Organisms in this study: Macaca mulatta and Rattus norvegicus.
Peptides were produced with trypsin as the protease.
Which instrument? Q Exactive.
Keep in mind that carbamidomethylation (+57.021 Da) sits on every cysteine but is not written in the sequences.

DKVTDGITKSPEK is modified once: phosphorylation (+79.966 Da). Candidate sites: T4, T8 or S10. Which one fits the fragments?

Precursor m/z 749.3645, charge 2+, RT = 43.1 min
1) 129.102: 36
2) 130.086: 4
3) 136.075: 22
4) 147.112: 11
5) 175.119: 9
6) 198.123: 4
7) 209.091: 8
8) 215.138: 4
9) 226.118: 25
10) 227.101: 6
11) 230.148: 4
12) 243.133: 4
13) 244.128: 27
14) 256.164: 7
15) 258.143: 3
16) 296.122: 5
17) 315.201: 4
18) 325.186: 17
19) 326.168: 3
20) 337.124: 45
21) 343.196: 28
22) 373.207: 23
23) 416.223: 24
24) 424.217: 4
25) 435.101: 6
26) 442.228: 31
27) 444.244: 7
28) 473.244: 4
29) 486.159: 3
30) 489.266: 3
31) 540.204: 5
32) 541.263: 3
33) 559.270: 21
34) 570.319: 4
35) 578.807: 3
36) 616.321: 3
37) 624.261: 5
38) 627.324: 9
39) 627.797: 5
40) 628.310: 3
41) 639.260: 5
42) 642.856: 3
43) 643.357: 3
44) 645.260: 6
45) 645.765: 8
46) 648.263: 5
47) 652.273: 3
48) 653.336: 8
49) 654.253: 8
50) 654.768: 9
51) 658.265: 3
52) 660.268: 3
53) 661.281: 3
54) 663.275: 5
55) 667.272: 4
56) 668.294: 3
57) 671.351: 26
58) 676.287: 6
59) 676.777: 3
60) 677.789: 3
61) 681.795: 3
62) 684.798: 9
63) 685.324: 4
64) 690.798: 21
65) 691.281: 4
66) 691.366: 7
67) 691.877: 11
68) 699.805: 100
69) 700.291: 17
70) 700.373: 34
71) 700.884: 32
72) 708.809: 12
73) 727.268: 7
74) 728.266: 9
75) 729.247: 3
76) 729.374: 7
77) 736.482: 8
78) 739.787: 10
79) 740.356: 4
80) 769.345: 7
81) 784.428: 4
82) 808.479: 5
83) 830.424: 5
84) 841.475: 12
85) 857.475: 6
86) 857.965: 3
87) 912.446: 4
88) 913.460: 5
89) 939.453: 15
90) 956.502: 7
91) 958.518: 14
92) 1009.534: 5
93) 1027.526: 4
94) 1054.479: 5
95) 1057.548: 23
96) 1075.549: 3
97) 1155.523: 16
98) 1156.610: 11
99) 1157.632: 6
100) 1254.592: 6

Answer: S10 (DKVTDGITKS(ph)PEK). The assignment to S10 agrees with y4 at 540.204, b8 at 830.424 and b9 at 958.518, while the assignment to T8 does not. The signal assigned to b5 at 559.270, y8 at 939.453 and b9 at 958.518 is compatible with S10 and not with T4.

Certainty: 0.99
Fragment annotation: y1-H2O at 129.102 | y1-NH3 at 130.086 | y1 at 147.112 | int. IT at 215.138 | b2-H2O at 226.118 | b2-NH3 at 227.101 | int. TK at 230.148 | b2 at 244.128 | y2-H2O at 258.143 | a3 at 315.201 | b3-H2O at 325.186 | b3-NH3 at 326.168 | b3 at 343.196 | y3 at 373.207 | y4-H3PO4 at 442.228 | b4 at 444.244 | y4 at 540.204 | b5-H2O at 541.263 | b5 at 559.270 | y5-H3PO4 at 570.319 | y11-H3PO4^2+ at 578.807 | b12-H3PO4^2+ at 627.324 | y11^2+ at 627.797 | y12-H3PO4^2+ at 642.856 | y12-H3PO4^2+ iso1 at 643.357 | y5 at 668.294 | p-H3PO4^2+ at 700.373 | b7 at 729.374 | p-H2O^2+ at 740.356 | y6 at 769.345 | b8 at 830.424 | y8-H3PO4 at 841.475 | y8 at 939.453 | y9-H3PO4 at 956.502 | b9 at 958.518 | y9 at 1054.479 | y10-H3PO4 at 1057.548 | y10 at 1155.523 | y11-H3PO4 at 1156.610 | y11 at 1254.592